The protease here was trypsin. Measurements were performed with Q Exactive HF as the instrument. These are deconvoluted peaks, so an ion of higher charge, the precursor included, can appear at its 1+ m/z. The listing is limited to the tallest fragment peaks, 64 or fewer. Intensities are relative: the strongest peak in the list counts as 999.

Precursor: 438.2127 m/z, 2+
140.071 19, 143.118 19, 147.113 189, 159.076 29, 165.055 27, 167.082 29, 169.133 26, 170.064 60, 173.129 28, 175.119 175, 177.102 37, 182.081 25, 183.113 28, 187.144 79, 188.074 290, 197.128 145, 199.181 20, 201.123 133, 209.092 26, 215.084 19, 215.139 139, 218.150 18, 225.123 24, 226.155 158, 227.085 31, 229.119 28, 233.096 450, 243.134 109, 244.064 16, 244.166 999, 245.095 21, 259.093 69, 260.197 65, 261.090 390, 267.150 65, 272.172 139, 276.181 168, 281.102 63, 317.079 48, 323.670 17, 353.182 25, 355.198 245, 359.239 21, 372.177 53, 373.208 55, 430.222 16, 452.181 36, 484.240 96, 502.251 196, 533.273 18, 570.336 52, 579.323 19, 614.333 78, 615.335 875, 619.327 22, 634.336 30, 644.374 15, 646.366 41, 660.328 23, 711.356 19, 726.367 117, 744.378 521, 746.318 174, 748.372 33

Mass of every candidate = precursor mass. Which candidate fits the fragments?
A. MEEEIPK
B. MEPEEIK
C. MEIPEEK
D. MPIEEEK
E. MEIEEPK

Answer: E

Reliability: 99%
Fragment ions: 147.113 (y1), 215.139 (internal EI-CO), 225.123 (internal EI-H2O), 226.155 (y2-H2O), 233.096 (a2), 243.134 (internal EI), 244.166 (y2), 259.093 (internal EE), 261.090 (b2), 355.198 (y3-H2O), 372.177 (internal EIE), 373.208 (y3), 484.240 (y4-H2O), 502.251 (y4), 615.335 (y5), 726.367 (y6-H2O), 744.378 (y6)